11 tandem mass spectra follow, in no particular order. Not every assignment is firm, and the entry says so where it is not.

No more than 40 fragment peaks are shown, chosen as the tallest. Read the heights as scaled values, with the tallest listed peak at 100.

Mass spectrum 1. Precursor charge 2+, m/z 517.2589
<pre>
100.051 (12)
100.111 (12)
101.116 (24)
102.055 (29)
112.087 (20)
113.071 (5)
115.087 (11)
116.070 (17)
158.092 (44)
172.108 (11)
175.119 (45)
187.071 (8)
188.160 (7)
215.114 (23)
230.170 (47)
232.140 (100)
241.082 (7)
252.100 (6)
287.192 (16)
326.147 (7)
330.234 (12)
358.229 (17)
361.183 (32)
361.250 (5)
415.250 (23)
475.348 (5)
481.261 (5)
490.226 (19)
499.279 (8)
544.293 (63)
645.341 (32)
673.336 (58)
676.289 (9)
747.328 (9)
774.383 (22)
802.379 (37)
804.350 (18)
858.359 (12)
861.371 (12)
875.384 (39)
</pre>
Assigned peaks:
175.119  y1 +R
232.140  y2 +G
361.183  y3 +E
490.226  y4 +E
676.289  y6 +GE
747.328  y7 +A
287.192  b1 +[+229.1629]-G
358.229  b2 +A
415.250  b3 +G
544.293  b4 +E
673.336  b5 +E
802.379  b6 +E
158.092  y1-NH3
215.114  y2-NH3
330.234  a2
645.341  a5
774.383  a6
187.071  internal-GE
102.055  imm. E
112.087  imm. R-NH3
230.170  tag ion
Ranking:
1) [+229.1629]-GAGEEEGR - 0.95

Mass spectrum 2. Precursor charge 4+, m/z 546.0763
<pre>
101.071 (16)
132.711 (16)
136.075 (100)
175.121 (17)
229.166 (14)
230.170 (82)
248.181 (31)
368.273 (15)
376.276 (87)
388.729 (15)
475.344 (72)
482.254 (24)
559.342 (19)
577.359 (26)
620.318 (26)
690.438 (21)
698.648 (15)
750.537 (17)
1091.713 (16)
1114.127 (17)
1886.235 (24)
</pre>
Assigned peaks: -
Ranking: not identified

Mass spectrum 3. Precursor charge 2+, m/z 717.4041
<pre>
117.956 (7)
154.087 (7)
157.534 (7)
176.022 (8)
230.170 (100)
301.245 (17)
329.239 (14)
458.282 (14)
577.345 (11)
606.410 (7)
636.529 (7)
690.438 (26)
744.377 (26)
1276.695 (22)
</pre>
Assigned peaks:
577.345  y3 +SNK[+229.1629]
690.438  y4 +L
329.239  b1 +[+229.1629]-V
458.282  b2 +E
744.377  b5 +NGD
301.245  a1
230.170  tag ion
Ranking:
1) [+229.1629]-VENGDLSNK[+229.1629] - 0.85

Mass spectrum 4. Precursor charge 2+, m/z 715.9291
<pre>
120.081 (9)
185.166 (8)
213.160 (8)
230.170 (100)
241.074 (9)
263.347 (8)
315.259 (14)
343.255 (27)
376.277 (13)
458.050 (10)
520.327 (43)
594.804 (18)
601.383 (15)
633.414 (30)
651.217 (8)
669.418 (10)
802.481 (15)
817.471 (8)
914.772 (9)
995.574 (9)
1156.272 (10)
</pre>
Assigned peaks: -
Ranking: no confident match

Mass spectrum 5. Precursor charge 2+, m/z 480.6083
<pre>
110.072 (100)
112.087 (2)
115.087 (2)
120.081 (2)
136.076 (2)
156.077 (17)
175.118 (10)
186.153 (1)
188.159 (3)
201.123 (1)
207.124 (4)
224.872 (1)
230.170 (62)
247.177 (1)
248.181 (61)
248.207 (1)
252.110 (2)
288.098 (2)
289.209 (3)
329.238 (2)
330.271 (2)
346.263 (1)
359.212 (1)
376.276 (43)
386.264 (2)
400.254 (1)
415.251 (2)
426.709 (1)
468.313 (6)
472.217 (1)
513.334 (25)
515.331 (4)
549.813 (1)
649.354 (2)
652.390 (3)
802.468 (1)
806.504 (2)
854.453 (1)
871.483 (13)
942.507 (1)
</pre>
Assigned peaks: -
Ranking: no peptide assigned

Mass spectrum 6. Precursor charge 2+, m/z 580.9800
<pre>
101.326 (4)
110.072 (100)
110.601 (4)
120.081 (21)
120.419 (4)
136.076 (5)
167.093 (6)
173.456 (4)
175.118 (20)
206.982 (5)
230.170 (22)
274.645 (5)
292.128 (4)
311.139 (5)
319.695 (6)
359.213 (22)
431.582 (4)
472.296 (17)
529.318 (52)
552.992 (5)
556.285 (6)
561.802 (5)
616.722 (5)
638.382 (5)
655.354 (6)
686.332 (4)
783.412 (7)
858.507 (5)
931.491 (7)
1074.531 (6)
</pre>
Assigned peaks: -
Ranking: no reliable match

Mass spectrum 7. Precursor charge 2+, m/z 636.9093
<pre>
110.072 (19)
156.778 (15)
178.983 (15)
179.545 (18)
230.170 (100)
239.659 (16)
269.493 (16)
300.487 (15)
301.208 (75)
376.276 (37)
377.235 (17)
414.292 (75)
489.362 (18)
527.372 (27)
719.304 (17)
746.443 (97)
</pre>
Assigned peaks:
376.276  y1 +K[+229.1629]
489.362  y2 +I
746.443  y4 +PC[+57.0215]
301.208  b1 +[+229.1629]-A
414.292  b2 +I
527.372  b3 +L
230.170  tag ion
Ranking:
1) [+229.1629]-AILPC[+57.0215]IK[+229.1629] - 0.50
2) [+229.1629]-AIIPC[+57.0215]IK[+229.1629] - 0.25

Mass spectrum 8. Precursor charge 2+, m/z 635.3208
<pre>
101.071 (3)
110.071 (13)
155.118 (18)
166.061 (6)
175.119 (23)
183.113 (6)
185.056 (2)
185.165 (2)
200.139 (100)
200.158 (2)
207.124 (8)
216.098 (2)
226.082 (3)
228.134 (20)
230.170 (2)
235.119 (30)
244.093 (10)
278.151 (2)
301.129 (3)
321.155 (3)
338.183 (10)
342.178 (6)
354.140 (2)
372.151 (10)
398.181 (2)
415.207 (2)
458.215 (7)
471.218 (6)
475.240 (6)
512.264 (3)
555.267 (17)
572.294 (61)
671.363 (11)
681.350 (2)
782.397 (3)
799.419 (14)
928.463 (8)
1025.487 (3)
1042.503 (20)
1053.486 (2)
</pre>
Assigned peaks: -
Ranking: none found

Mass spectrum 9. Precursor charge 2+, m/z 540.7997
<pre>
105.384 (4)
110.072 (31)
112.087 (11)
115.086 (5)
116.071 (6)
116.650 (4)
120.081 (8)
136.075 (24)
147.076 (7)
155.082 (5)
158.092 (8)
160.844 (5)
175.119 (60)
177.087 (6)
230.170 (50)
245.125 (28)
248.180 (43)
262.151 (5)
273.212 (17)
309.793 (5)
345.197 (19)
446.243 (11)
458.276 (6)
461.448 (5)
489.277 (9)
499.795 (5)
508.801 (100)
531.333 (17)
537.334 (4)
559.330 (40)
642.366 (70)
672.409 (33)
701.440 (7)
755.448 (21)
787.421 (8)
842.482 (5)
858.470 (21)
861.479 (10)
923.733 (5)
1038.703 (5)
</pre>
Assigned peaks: -
Ranking: unidentified

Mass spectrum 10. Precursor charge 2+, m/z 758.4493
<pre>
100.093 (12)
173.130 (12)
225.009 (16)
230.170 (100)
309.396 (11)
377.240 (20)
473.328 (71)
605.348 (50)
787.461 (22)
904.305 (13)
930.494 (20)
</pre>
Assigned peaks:
473.328  y2 +PK[+229.1629]
377.240  b1 +[+229.1629]-F
605.348  b3 +LD
930.494  b6 +PNN
230.170  tag ion
Ranking:
1) [+229.1629]-FLDPNNIPK[+229.1629] - 0.80

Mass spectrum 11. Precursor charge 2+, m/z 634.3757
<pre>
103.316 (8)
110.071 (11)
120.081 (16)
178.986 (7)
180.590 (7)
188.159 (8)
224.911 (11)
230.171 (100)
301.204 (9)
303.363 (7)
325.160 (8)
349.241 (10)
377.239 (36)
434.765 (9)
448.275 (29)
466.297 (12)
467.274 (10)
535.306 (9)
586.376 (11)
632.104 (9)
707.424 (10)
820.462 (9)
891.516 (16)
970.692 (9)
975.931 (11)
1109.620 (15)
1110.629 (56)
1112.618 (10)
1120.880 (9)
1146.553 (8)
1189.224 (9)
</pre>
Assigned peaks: -
Ranking: none found

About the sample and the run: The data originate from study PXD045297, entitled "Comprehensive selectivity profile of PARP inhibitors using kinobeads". Biological source: Homo sapiens. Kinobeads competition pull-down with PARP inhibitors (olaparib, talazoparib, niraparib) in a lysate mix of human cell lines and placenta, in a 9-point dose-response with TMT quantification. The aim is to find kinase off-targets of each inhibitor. Digested with trypsin.